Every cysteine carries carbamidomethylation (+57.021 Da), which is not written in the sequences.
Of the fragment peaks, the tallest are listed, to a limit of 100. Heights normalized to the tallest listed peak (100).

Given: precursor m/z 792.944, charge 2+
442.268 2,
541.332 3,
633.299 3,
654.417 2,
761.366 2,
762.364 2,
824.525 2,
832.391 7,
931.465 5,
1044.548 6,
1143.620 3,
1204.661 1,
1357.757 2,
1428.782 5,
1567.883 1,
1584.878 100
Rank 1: GVAK[hydroxyisobutyryl]VLVAQHDAYK
Confidence in the match: probable, 90%
Mods: hydroxyisobutyrylation on K4
Formula: C72H117N19O21
Matched intensity: 98%
Bonds covered: 9 of 13
Taxon: Mus musculus
Cleavage: one end was not made by the enzyme
Order not fixed by the main ion series: G1-V2, H10-D11, A12-K14
Peak annotations:
y5: 633.30
y6: 761.37
y7: 832.39
y8: 931.47
y9: 1044.55
y10: 1143.62
y11: 1357.76
y12: 1428.78
b4: 442.27
b5: 541.33
b6: 654.42
b8: 824.53
b11: 1204.66
prec: 1584.88

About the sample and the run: Sample species: Mus musculus. Protease used: trypsin. Mass spectrometer used: timsTOF Pro. Where isotope peaks gave a fragment's charge, it was converted to its singly charged m/z.